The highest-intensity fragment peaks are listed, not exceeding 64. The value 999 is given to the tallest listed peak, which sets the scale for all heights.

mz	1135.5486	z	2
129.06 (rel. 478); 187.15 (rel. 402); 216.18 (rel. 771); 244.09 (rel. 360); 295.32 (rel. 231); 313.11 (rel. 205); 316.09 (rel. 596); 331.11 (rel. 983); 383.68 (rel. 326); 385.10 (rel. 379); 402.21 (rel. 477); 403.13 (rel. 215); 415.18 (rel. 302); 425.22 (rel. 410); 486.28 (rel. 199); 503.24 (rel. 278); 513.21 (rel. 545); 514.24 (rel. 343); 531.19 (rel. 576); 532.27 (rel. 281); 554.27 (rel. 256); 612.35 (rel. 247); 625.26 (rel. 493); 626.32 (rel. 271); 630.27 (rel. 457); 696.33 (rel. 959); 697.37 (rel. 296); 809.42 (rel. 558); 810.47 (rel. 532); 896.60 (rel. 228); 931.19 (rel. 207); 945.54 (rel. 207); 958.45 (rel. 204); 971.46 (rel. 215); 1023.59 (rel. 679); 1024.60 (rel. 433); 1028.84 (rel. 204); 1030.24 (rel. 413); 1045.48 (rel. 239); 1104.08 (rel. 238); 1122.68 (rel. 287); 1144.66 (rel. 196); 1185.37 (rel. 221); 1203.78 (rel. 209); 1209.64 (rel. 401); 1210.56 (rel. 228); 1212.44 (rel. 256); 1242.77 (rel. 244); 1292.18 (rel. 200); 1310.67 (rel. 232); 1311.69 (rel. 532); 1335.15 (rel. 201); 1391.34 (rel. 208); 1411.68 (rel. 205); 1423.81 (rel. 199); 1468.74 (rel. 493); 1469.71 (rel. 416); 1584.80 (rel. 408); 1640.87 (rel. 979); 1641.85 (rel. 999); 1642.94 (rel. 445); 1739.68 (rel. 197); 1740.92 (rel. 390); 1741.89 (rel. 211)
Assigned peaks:
ion	m/z
y3 +FMK	425.22
y4 +E	554.27
y5 +A	625.26
y6 +A	696.33
y7 +L	809.42
y9 +TL	1023.59
y10 +V	1122.68
y11 +S	1209.64
y12 +T	1310.67
y13 +T	1411.68
y14 +G	1468.74
y16 +GD	1640.87
b2 +SQ	216.18
b3 +D	331.11
b4 +A	402.21
b5 +E	531.19
b6 +V	630.27
y1-H2O	129.06
b3-H2O	313.11
b4-NH3	385.10
b5-H2O	513.21
b6-H2O	612.35
a5	503.24
y6 13C	697.37
y9 13C	1024.60
y11 13C	1210.56
y14 13C	1469.71
y16 13C	1641.85
Proposed peptide: SQDAEVGDGTTSVTLLAAEFMK (99%)
Modified residues: none
Calculated mass: 2269.0784 Da
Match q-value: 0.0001
Precursor neutral mass: 2269.083 Da

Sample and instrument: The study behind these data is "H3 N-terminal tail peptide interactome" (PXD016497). Organism: Xenopus laevis. The sample: material: egg extract; extract: biotinylated H3.3 N-terminal tail peptide pull-down, streptavidin beads. Digestion enzyme: trypsin. How were the spectra acquired? On Orbitrap Fusion, using HCD. Fragments were measured at unit resolution, so match them within 0.5 m/z.